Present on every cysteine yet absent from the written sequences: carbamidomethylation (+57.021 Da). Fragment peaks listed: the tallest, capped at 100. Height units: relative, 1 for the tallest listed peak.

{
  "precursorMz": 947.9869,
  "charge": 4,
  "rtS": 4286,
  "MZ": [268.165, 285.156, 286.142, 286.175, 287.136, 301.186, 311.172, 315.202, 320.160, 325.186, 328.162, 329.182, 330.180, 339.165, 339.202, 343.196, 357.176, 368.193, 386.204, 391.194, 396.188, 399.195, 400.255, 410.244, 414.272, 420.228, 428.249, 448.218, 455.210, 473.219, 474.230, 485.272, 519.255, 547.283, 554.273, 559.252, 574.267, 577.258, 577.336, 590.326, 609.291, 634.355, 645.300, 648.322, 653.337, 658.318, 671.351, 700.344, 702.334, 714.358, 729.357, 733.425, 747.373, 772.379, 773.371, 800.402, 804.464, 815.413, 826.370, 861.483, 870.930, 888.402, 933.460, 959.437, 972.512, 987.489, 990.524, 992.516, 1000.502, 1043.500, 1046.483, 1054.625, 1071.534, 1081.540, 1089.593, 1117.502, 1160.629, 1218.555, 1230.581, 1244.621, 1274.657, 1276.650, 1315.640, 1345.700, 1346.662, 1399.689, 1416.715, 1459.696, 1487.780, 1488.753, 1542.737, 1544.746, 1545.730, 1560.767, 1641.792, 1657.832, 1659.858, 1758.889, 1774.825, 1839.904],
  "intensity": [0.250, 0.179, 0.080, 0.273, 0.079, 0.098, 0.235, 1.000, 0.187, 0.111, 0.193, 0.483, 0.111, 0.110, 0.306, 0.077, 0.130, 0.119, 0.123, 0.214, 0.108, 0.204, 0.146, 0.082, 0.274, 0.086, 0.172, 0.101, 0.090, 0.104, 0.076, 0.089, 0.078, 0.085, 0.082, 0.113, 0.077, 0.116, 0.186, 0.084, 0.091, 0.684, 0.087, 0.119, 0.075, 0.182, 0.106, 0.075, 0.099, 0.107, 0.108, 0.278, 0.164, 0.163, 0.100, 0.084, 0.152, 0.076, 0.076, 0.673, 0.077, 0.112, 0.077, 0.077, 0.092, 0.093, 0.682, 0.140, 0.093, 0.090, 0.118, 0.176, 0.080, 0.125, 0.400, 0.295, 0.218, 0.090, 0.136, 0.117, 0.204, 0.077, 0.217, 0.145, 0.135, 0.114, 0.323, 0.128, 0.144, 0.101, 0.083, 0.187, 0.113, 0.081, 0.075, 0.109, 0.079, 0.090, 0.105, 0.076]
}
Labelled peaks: none
Putative peptide: none found
Measured neutral mass: 3787.918 Da

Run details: The digest was prepared with trypsin. Fragmentation was carried out by HCD.